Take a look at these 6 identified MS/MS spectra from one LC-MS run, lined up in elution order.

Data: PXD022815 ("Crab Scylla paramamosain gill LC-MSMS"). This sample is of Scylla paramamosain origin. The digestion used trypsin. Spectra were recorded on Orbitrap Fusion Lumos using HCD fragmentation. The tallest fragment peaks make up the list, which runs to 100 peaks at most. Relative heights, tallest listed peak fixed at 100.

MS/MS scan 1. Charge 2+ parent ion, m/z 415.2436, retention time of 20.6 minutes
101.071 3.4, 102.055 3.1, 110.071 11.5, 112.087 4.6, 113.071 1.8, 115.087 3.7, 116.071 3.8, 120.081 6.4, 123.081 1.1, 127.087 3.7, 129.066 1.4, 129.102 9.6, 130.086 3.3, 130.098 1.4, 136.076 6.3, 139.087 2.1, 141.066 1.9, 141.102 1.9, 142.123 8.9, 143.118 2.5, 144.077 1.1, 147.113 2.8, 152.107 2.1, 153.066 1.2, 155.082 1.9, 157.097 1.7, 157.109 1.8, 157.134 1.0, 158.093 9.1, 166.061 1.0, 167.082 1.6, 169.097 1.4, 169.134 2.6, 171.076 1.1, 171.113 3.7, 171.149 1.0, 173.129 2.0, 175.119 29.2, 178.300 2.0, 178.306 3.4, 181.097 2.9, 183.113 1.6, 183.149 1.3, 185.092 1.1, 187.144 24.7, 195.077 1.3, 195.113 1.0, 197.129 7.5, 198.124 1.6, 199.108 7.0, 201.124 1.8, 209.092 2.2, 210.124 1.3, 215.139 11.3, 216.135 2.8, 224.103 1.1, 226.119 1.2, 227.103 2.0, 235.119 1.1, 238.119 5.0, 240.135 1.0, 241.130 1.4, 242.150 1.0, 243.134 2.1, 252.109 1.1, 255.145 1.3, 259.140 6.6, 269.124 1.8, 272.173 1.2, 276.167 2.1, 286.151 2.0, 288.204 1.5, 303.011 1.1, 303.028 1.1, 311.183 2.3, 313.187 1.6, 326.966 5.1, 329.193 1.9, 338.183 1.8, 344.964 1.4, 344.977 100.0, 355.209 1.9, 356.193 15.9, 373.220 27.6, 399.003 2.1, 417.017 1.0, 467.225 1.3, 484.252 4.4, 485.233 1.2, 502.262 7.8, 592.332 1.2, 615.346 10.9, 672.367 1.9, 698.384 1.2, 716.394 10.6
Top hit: ITIEPTR (prob. 99%)
Theoretical neutral mass: 828.4705 Da; Explained intensity: 39%; Bonds covered: 6 of 6
What each peak is:
Imm-E: 102.055
Imm-R-NH3: 112.087
y1-H2O: 157.109
y1-NH3: 158.093
y1: 175.119
a2: 187.144
b2-H2O: 197.129
b2: 215.139
y2-NH3: 259.140
y2: 276.167
y3-H2O: 355.209
y3-NH3: 356.193
y3: 373.220
y4-H2O: 484.252
y4-NH3: 485.233
y4: 502.262
y5: 615.346
y6-H2O: 698.384
y6: 716.394

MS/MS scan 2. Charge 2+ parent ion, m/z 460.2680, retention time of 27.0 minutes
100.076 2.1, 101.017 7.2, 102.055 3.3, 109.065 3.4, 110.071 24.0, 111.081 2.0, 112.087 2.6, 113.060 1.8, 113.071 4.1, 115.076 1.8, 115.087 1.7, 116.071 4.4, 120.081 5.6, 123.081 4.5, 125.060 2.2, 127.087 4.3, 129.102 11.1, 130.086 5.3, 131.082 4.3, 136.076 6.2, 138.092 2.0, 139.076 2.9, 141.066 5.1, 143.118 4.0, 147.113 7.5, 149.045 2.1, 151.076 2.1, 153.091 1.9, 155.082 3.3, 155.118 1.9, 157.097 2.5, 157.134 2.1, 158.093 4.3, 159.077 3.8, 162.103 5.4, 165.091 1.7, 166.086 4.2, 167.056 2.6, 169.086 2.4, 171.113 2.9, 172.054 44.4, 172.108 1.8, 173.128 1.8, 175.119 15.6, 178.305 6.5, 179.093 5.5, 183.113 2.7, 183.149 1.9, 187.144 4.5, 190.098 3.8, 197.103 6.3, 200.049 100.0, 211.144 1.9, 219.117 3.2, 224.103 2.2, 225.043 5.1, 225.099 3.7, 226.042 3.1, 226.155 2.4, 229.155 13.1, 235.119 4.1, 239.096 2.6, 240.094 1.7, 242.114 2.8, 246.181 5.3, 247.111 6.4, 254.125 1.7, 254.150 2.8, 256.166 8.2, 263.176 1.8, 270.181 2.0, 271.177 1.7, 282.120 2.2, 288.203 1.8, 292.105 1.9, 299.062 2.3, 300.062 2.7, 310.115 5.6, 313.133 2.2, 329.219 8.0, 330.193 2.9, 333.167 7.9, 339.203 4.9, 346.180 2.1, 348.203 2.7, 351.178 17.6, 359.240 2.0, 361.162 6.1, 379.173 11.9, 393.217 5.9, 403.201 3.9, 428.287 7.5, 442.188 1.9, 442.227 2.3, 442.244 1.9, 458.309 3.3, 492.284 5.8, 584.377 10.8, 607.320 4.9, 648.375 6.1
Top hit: GTLGVVM[+15.9949]VK (prob. 90%)
Theoretical neutral mass: 918.5208 Da; Explained intensity: 18%; Bonds covered: 6 of 8
What each peak is:
y1-H2O: 129.102
y1-NH3: 130.086
a2: 131.082
b2-H2O: 141.066
y1: 147.113
b2: 159.077
y2-NH3: 229.155
y2: 246.181
b3-H2O: 254.150
y3-CH4SO: 329.219
y3: 393.217
y4-CH4SO: 428.287
y4: 492.284
y6-CH4SO: 584.377
y6: 648.375

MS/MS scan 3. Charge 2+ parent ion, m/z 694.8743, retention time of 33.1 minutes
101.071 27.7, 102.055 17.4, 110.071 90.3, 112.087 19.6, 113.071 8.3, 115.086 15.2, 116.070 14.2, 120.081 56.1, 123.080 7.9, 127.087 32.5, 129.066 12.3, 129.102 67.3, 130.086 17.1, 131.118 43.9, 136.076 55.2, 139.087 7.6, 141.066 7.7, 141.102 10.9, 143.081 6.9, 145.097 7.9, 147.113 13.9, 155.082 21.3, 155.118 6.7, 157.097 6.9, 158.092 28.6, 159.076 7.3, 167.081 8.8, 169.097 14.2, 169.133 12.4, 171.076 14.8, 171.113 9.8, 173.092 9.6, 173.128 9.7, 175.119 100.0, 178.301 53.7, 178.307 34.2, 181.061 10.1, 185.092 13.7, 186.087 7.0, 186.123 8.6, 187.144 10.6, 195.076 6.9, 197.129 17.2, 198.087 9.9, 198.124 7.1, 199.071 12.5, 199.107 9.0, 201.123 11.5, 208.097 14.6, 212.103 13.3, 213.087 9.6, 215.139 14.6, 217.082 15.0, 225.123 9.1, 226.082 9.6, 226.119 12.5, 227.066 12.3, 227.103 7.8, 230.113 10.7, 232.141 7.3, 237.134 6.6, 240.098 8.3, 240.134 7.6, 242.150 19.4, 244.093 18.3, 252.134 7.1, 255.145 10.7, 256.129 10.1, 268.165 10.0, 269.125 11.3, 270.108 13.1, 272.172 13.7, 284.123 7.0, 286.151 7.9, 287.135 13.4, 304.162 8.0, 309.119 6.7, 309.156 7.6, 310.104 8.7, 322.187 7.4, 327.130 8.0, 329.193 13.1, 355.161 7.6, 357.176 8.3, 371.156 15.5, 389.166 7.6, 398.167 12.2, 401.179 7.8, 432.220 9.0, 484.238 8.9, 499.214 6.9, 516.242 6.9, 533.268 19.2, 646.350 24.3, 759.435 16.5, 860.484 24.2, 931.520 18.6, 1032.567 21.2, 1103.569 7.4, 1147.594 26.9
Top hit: LQDTATILTQER (prob. 99%)
Theoretical neutral mass: 1387.7307 Da; Explained intensity: 27%; Bonds covered: 10 of 11
What each peak is:
Imm-Q: 101.071
Imm-E: 102.055
Imm-R-NH3: 112.087
y1-NH3: 158.092
y1: 175.119
b2-NH3: 225.123
b2: 242.150
y2-H2O: 286.151
y2-NH3: 287.135
y2: 304.162
b3: 357.176
int(DTAT): 389.166
y3: 432.220
y4-NH3: 516.242
y4: 533.268
y5: 646.350
y6: 759.435
y7: 860.484
y8: 931.520
y9: 1032.567
y10: 1147.594

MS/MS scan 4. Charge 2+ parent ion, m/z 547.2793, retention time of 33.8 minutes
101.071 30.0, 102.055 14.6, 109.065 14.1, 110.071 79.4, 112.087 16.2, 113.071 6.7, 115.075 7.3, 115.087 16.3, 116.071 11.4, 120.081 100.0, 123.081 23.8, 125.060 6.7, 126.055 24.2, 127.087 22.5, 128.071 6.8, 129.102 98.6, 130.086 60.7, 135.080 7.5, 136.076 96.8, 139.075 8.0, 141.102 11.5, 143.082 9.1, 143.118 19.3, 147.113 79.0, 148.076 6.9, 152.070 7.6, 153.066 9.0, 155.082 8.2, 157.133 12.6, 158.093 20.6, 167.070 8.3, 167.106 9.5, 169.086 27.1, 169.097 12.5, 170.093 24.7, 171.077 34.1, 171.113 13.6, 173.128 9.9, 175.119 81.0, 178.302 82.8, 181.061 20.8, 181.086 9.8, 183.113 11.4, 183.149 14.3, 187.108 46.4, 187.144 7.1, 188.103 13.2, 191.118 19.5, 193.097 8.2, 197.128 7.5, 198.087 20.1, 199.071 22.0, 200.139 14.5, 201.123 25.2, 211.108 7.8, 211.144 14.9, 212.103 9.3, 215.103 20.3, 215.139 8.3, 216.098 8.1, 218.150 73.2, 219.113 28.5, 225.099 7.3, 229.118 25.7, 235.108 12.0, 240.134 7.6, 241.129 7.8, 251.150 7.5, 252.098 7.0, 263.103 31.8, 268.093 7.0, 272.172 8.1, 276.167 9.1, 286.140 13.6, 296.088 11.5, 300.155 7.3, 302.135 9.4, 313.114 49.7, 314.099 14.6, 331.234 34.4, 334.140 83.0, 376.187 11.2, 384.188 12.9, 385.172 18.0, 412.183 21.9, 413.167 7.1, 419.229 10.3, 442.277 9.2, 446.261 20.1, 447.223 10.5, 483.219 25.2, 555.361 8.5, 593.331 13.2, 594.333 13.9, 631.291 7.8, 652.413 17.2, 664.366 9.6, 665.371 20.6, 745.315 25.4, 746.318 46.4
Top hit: QSDVAFDLAK (prob. 99%)
Theoretical neutral mass: 1092.5451 Da; Explained intensity: 41%; Bonds covered: 7 of 9
What each peak is:
a1: 101.071
Imm-F: 120.081
y1-H2O: 129.102
y1-NH3: 130.086
y1: 147.113
a2: 188.103
b2-H2O: 198.087
b2-NH3: 199.071
y2-H2O: 200.139
y2-NH3: 201.123
b2: 216.098
y2: 218.150
int(DVA): 286.140
int(DLA): 300.155
int(SDV): 302.135
b3-H2O: 313.114
b3-NH3: 314.099
y3: 331.234
int(AFD): 334.140
int(FDL): 376.187
b4-H2O: 412.183
b4-NH3: 413.167
y4: 446.261
int(AFDL): 447.223
b5-H2O: 483.219
y5: 593.331
y6: 664.366
b7-H2O: 745.315

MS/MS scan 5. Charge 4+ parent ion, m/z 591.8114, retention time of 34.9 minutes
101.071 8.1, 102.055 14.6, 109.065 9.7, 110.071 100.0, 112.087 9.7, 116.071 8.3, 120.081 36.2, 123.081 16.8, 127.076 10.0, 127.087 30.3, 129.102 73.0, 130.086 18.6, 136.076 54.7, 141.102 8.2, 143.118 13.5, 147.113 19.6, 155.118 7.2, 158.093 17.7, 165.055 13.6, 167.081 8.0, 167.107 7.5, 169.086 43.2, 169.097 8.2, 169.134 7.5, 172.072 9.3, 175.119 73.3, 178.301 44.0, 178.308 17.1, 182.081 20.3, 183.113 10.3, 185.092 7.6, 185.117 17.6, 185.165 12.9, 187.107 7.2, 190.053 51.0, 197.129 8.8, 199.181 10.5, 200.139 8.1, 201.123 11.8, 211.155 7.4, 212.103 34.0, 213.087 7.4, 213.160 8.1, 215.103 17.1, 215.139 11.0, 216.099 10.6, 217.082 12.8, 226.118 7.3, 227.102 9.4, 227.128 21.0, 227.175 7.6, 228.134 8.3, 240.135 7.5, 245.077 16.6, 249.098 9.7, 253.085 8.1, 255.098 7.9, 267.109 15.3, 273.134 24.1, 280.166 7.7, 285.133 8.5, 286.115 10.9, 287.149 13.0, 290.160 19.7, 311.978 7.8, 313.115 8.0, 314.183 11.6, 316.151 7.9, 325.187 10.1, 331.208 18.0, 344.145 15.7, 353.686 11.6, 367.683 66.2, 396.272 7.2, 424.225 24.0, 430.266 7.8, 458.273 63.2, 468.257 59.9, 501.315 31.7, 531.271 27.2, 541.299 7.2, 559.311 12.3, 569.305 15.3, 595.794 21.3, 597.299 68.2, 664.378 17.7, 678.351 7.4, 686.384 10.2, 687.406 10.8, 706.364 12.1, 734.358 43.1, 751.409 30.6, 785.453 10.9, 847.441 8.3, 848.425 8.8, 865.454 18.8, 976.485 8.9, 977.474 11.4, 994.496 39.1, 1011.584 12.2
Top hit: RVPDEHIVDEVPNIKETM[+15.9949]VK (prob. 90%)
Theoretical neutral mass: 2363.2155 Da; Explained intensity: 38%; Bonds covered: 8 of 19
What each peak is:
Imm-E: 102.055
Imm-H: 110.071
Imm-R-NH3: 112.087
b2-NH3^2: 120.081
y1-H2O: 129.102
y1-NH3: 130.086
y1: 147.113
b4-NH3^2: 226.118
int(PNI): 325.187
int(VDE): 344.145
b6^2: 367.683
b7^2: 424.225
y4-CH4SO: 430.266
b4: 468.257
b9^2: 531.271
y5-CH4SO: 559.311
a5: 569.305
b10^2: 595.794
b5: 597.299
y6-CH4SO: 687.406
a6: 706.364
b6: 734.358
y6: 751.409
b7: 847.441
y9-CH4SO: 1011.584

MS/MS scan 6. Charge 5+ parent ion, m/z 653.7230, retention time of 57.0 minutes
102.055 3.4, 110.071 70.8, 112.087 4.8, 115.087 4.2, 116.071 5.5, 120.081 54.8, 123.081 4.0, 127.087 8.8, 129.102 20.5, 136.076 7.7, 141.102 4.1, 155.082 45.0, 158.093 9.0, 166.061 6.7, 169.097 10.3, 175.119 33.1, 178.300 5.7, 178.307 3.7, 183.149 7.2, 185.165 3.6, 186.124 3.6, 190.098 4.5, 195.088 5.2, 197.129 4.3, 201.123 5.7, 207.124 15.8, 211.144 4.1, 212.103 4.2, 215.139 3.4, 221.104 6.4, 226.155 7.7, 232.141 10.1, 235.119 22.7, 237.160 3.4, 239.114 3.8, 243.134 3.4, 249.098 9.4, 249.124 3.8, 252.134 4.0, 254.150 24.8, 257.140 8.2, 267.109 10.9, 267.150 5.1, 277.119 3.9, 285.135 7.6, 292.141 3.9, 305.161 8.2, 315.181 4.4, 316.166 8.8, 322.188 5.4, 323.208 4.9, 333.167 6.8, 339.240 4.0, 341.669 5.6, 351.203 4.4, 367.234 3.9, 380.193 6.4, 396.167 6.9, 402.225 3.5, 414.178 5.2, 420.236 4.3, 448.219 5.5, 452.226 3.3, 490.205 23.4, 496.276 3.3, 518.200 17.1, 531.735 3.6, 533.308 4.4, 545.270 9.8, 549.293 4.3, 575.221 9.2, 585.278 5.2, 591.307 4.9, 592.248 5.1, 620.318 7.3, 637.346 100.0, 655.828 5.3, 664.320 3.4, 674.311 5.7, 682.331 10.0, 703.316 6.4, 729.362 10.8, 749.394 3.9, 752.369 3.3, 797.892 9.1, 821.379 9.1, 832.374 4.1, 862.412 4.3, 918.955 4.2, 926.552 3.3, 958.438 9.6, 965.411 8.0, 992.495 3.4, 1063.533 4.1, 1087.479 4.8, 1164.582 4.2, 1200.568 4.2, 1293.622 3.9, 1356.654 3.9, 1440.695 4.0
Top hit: [-17.0265]-QGDPHGKFDLPPGVLEHFETATRDPAFFR (prob. 99%)
Theoretical neutral mass: 3263.5788 Da; Explained intensity: 76%; Bonds covered: 14 of 28
What each peak is:
Imm-E: 102.055
Imm-H: 110.071
Imm-R-NH3: 112.087
Imm-F: 120.081
int(PG-CO): 127.087
int(PA-CO): 141.102
int(PG): 155.082
y1-NH3: 158.093
int(PA): 169.097
y1: 175.119
int(LP-CO): 183.149
int(GK): 186.124
int(HG): 195.088
int(PH-CO): 207.124
int(LP): 211.144
int(LE-CO): 215.139
int(PH): 235.119
int(EH-CO): 239.114
int(LE): 243.134
int(EH-H2O): 249.098
int(FE-CO): 249.124
int(PPG): 252.134
int(PGV): 254.150
int(HF-CO): 257.140
int(EH): 267.109
int(FE): 277.119
int(HF): 285.135
int(PHG): 292.141
y2-NH3: 305.161
int(PAF): 316.166
y2: 322.188
int(PPGV): 351.203
int(PGVL): 367.234
int(LEH): 380.193
int(EHF-H2O): 396.167
int(EHF): 414.178
int(PHGK): 420.236
int(GKFD): 448.219
y3-NH3: 452.226
a5: 490.205
int(PGVLE): 496.276
b5: 518.200
b6: 575.221
y10^2: 591.307
y5-NH3: 620.318
y5: 637.346
y11^2: 655.828
int(PHGKFD): 682.331
b7: 703.316
y12^2: 729.362
y6: 752.369
y13^2: 797.892
b8-H2O: 832.374
y14^2: 862.412
y15^2: 918.955
b9: 965.411
y8-NH3: 992.495
y9-NH3: 1063.533
y10-NH3: 1164.582
y11-NH3: 1293.622
y12-NH3: 1440.695